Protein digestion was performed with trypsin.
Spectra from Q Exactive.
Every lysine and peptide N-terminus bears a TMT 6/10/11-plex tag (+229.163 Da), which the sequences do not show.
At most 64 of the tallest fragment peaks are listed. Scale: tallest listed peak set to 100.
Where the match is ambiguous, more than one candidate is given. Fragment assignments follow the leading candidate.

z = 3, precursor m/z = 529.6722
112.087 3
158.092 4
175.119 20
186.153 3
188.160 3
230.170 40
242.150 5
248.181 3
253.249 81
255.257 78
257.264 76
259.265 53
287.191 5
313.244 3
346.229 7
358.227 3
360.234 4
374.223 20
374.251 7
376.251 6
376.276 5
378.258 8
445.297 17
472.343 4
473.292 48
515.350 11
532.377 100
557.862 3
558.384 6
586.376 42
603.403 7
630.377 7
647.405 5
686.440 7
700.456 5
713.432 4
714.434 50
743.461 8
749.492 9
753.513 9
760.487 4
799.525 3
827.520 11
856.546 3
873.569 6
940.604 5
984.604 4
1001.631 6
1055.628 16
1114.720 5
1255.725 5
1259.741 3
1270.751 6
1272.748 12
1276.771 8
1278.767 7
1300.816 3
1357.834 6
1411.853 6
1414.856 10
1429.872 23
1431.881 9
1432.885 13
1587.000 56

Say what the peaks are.
175.119: y1
532.377: y2
647.405: y3
760.487: y4
873.569: y5
1001.631: y6
1114.720: y7
557.862: y7^2
1300.816: y9
287.191: b1
374.223: b2
473.292: b3
586.376: b4
714.434: b5
827.520: b6
940.604: b7
1055.628: b8
158.092: y1-NH3
515.350: y2-NH3
630.377: y3-NH3
743.461: y4-NH3
856.546: y5-NH3
984.604: y6-NH3
346.229: a2
445.297: a3
558.384: a4
686.440: a5
799.525: a6
1587.000: prec
242.150: LQ internal
112.087: R-NH3 immonium
230.170: intact tag

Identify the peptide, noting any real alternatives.
1) GSVLQILDKR, probability 0.99

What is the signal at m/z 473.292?
At m/z 473.292 the ion is b3, which denotes the first 3 residues (GSV), charge 1+.

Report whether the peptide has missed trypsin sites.
1, C-terminal to K9.